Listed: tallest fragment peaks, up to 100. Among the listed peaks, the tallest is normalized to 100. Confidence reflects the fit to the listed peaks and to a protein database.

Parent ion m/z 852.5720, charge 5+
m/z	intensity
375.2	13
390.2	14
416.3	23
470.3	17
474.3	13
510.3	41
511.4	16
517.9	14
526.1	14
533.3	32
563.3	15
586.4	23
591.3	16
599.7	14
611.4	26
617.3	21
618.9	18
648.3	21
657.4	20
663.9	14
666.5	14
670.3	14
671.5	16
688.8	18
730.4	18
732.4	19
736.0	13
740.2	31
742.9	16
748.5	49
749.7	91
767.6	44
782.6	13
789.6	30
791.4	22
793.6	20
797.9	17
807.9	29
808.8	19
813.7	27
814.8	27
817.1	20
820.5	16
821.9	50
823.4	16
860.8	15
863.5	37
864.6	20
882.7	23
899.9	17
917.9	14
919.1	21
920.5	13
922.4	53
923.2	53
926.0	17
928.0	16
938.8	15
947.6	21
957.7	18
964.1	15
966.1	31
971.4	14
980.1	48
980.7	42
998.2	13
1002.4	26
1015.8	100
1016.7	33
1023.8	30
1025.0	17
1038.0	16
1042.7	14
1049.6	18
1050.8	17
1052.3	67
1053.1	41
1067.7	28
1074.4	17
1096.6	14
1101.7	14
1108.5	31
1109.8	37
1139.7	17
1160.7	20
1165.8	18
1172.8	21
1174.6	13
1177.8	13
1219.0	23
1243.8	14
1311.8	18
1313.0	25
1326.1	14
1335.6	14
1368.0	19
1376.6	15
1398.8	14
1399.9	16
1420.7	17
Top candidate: no confident match
Measured neutral mass: 4257.824 Da

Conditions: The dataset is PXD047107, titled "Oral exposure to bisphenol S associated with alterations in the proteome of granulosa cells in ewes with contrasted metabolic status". Species of origin: Ovis aries. The study examines how chronic oral bisphenol S exposure (0 or 50 µg/kg/day) affects the granulosa cell proteome of ewes on restricted or well-fed diets, in a 2x2 design with 4 pooled biological replicates per group. The sample was digested using trypsin. Mass spectrometer: LTQ Orbitrap Velos. Fragment m/z values are accurate only to about 0.5.